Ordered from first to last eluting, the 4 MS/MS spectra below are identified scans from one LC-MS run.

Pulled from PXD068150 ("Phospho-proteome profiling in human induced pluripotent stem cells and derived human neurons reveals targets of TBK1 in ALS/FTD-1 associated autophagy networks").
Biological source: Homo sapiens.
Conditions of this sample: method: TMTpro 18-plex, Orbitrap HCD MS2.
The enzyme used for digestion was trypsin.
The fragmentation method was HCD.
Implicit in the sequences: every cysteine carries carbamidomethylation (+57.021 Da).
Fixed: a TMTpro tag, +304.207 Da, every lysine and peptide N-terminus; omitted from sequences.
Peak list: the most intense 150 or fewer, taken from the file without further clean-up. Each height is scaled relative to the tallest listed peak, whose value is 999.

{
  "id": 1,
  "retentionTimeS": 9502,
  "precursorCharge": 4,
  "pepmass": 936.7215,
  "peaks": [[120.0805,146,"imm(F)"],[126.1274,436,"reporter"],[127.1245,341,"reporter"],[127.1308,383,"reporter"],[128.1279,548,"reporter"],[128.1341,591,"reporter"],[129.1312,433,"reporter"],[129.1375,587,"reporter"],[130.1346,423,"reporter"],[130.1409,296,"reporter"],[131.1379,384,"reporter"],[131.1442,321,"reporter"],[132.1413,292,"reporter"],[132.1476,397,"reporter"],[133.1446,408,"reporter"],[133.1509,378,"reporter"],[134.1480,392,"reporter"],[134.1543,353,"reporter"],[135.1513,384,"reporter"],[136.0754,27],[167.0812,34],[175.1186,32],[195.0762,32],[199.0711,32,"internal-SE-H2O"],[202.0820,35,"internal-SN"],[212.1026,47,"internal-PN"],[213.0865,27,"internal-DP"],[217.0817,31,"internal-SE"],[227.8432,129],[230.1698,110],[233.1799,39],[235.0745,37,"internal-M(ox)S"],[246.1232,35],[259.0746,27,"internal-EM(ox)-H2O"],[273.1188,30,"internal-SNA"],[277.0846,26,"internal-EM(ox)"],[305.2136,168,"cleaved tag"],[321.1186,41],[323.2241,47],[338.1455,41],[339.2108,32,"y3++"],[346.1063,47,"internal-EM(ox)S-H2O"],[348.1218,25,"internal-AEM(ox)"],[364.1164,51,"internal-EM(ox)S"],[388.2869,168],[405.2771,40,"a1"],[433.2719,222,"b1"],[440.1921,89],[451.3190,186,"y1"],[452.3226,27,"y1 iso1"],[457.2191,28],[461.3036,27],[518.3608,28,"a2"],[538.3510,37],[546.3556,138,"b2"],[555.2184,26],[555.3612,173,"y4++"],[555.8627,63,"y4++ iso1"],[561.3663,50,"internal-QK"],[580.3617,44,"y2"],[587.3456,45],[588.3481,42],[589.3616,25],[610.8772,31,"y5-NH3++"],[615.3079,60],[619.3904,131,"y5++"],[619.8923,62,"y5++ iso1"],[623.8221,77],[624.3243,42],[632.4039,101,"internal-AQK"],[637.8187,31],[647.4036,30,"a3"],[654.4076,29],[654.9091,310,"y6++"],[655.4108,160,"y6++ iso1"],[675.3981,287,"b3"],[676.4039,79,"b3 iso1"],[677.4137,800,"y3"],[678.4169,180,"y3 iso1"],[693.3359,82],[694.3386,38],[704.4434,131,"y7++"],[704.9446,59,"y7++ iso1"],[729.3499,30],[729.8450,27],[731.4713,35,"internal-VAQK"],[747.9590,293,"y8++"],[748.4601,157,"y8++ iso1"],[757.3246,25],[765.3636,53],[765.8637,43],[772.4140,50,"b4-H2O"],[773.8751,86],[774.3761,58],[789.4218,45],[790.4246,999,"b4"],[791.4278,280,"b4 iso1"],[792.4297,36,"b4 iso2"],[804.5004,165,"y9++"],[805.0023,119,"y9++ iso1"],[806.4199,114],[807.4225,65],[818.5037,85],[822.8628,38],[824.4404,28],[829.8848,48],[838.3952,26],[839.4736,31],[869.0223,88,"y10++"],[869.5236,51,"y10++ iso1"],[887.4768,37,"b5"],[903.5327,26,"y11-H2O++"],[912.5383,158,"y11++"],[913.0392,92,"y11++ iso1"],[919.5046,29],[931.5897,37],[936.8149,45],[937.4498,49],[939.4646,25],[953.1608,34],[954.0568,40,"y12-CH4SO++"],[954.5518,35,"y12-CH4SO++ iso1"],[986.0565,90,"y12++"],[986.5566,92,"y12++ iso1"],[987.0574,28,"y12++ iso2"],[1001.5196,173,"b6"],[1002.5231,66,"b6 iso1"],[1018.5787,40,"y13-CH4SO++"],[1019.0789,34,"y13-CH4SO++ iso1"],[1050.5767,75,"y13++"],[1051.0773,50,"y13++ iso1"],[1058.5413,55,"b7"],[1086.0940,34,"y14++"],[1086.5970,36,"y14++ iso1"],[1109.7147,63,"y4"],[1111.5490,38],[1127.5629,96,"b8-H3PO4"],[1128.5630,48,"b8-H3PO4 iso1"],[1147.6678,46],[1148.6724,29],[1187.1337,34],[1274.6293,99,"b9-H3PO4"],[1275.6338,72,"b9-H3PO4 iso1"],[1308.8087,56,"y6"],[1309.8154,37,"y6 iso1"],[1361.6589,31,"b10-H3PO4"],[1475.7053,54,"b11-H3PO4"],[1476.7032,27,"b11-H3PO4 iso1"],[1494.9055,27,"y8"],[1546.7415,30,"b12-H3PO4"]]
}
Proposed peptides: {"QLEDPNGS(ph)FSNAEM(ox)SELSVAQKPEK": "95%"}
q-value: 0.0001
Order not fixed by the main ion series: S8-N11

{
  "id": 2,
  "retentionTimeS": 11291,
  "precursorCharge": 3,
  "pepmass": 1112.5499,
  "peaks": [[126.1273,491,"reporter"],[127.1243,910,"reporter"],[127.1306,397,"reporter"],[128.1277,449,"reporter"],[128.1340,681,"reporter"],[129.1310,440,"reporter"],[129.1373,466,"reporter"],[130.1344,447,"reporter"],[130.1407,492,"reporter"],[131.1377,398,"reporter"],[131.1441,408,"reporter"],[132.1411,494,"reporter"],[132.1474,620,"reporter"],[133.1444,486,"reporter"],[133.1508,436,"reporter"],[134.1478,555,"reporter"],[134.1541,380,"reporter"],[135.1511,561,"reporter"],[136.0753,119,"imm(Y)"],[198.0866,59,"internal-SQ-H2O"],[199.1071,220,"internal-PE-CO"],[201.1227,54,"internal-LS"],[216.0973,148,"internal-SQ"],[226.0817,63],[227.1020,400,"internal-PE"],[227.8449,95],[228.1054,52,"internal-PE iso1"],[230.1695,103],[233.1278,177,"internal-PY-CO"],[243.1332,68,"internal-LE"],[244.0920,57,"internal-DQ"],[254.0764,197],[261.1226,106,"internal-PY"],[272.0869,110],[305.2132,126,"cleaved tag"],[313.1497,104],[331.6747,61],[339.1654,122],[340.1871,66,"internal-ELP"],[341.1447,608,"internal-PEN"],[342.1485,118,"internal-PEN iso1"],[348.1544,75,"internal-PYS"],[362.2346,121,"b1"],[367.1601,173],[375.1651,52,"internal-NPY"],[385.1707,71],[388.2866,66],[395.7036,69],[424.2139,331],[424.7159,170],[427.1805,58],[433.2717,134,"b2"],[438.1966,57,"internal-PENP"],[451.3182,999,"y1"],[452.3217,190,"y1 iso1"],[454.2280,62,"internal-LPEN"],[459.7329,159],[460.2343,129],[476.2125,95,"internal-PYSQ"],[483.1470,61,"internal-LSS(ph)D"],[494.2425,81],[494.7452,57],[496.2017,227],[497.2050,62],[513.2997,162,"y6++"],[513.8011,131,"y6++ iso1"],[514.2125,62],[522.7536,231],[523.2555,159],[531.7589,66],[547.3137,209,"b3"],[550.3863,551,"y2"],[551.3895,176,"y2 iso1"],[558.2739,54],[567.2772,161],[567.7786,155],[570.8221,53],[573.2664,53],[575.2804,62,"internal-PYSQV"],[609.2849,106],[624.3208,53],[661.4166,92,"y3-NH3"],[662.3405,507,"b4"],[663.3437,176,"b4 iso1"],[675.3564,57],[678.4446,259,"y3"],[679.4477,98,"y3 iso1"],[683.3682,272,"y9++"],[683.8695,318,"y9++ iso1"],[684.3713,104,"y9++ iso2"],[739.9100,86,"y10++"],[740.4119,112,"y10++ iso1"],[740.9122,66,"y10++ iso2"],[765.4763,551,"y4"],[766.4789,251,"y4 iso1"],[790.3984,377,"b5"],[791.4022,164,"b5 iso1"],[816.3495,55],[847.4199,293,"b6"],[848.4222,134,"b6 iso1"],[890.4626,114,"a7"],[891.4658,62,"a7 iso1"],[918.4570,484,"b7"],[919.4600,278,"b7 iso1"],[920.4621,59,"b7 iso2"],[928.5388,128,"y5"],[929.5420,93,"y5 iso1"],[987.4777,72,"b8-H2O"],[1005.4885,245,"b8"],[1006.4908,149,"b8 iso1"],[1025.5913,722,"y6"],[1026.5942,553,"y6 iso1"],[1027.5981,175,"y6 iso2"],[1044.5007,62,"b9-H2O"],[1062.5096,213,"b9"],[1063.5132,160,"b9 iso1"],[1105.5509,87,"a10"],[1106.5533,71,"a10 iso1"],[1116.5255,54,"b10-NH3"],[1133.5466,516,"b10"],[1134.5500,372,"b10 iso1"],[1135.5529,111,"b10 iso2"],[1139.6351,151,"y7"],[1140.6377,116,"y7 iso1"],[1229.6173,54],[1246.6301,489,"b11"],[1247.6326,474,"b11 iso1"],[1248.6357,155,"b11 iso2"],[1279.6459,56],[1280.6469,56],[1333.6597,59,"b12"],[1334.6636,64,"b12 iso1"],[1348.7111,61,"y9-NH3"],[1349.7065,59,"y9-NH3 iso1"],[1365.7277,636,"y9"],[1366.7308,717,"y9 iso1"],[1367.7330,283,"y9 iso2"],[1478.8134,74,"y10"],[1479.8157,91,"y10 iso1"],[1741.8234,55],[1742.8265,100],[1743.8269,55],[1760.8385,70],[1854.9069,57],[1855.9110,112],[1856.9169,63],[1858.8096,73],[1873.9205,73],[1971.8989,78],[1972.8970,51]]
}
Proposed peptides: {"GANDQGASGALSS(ph)DLELPENPYSQVK": "95%", "GANDQGASGALS(ph)SDLELPENPYSQVK": "5%"}
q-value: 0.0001
Order not fixed by the main ion series: S13-E16, P18-E19

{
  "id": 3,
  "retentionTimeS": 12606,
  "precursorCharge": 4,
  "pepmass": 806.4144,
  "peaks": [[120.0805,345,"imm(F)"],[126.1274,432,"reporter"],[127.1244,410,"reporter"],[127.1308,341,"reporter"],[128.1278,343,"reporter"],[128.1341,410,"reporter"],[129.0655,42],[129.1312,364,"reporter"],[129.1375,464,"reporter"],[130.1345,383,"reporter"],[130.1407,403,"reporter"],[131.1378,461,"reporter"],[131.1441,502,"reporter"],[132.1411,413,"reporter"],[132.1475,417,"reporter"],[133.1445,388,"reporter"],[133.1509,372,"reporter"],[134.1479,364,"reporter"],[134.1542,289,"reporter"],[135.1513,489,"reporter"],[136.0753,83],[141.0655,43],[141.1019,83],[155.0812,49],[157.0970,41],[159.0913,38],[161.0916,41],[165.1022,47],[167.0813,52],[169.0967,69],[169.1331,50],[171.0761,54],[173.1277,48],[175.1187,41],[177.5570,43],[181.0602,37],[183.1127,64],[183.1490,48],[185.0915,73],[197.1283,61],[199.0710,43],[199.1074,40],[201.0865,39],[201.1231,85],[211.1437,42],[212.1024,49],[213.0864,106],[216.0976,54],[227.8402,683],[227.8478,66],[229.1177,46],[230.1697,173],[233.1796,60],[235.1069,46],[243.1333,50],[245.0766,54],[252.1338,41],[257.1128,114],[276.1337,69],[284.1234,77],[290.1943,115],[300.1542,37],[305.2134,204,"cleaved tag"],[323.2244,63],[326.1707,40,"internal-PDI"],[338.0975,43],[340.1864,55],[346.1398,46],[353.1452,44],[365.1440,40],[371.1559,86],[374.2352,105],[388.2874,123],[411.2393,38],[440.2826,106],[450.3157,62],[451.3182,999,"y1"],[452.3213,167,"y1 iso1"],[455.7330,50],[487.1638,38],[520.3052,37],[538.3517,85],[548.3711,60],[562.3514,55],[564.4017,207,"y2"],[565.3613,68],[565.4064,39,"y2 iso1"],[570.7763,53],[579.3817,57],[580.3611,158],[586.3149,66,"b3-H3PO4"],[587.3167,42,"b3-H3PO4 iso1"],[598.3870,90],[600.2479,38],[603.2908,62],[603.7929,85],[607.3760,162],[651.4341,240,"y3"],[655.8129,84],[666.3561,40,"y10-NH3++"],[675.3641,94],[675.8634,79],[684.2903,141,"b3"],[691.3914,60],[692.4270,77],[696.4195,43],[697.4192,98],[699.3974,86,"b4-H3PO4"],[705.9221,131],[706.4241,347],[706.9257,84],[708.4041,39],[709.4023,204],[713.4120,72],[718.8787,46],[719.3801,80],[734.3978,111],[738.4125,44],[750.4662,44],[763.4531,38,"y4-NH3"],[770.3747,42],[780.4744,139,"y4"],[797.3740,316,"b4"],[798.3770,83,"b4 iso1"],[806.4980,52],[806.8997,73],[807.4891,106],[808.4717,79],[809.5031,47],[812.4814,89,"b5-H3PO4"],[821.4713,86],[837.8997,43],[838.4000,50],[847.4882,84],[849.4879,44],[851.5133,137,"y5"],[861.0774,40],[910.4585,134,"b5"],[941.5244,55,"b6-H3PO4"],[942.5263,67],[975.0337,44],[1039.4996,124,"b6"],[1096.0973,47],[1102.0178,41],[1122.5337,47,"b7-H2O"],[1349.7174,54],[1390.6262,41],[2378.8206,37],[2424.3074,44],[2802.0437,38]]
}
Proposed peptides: {"S(ph)PDILETTSFQALSPANSQAESIK": "90%"}
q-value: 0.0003
Order not fixed by the main ion series: S1-D3, T7-Q19

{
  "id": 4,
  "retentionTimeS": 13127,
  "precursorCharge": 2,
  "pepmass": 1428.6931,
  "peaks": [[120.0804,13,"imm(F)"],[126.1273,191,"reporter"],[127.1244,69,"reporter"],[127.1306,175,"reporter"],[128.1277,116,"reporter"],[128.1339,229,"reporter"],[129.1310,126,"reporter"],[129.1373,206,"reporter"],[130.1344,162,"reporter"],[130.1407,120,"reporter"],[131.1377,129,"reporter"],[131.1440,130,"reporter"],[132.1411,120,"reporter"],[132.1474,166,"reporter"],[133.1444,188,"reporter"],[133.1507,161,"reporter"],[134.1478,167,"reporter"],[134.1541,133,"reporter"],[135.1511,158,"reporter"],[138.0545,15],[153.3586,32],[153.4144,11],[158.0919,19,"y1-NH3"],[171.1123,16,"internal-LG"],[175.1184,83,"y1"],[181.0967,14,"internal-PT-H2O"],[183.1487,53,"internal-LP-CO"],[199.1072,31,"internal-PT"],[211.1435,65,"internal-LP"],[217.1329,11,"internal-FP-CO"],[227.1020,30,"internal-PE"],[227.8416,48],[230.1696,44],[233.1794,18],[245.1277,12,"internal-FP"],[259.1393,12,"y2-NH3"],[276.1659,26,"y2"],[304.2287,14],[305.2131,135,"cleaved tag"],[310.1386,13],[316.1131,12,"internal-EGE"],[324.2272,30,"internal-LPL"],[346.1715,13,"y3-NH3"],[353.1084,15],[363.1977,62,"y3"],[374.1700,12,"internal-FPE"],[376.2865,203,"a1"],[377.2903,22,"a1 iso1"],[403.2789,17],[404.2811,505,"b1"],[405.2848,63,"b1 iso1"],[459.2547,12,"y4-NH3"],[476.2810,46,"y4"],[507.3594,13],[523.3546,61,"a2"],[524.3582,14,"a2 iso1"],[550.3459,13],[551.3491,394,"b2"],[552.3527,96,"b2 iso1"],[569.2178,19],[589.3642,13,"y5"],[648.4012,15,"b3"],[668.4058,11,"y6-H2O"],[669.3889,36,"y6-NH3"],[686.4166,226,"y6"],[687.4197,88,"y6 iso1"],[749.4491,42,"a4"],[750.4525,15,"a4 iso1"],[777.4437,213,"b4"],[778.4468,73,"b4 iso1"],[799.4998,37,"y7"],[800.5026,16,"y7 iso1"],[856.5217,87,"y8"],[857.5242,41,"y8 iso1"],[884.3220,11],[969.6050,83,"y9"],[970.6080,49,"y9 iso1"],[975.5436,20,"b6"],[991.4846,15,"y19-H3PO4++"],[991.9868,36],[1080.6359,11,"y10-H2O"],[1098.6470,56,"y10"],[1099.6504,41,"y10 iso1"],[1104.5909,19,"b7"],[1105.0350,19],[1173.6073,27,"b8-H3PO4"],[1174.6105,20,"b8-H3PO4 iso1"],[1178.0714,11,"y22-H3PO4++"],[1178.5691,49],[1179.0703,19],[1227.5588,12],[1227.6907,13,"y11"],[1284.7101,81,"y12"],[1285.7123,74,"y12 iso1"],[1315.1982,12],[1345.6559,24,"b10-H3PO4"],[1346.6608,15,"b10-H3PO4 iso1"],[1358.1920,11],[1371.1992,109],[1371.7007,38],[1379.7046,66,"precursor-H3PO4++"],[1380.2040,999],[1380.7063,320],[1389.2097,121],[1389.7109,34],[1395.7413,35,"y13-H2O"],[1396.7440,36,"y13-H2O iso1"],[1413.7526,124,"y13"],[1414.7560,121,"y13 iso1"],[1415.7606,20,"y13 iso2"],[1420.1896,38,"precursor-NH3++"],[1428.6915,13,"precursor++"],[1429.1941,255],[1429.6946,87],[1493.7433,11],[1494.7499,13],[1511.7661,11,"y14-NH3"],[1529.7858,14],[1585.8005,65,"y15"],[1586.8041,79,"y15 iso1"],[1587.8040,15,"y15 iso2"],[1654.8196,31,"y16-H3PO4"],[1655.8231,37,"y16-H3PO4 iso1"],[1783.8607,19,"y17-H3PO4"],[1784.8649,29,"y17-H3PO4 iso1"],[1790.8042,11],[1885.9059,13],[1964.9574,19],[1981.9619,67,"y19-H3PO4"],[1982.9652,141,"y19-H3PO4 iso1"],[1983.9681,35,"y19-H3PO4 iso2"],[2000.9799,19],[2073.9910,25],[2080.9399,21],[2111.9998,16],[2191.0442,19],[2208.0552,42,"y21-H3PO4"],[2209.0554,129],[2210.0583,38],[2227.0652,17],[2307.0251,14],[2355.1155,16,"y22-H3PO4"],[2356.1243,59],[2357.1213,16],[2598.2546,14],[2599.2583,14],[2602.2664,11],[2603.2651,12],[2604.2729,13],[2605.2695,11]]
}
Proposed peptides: {"VFPEPTES(ph)GDEGEELGLPLLSTR": "99%"}
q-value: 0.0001
Order not fixed by the main ion series: P5-T6, G9-D10